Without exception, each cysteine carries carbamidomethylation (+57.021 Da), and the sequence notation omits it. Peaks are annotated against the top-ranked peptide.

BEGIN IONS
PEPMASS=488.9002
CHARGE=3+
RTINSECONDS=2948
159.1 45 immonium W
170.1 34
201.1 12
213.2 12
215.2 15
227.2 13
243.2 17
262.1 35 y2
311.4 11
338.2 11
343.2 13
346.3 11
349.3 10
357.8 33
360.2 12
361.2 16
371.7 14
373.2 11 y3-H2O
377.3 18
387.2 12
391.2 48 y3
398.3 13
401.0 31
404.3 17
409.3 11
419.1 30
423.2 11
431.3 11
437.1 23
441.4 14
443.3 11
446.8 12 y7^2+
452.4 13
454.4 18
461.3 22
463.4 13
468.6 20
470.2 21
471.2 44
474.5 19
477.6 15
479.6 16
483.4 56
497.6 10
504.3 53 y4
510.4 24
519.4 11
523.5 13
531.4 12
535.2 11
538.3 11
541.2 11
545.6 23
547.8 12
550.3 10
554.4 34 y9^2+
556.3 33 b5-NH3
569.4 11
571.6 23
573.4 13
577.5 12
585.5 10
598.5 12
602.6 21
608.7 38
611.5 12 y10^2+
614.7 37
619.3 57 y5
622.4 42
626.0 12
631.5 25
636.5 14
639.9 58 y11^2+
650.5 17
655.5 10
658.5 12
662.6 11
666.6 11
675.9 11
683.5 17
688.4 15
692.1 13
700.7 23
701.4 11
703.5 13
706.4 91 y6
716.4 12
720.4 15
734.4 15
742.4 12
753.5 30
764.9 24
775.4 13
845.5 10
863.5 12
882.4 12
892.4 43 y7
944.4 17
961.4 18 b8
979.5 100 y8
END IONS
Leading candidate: WGNKSWSDLESR 99%
Calculated monoisotopic mass: 1463.6793 Da | Bonds covered: 10 of 11 | Protein: Protein phosphatase 1 regulatory subunit 3A (PPP1R3A, A0A6J0TEA7) | Position in protein: 795-806

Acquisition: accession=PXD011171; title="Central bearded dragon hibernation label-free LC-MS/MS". The sample was prepared from Pogona vitticeps. Enzyme used for proteolysis: trypsin. Note that the instrument was Orbitrap Fusion Lumos. Low-resolution MS/MS; allow 0.5 m/z on fragment masses.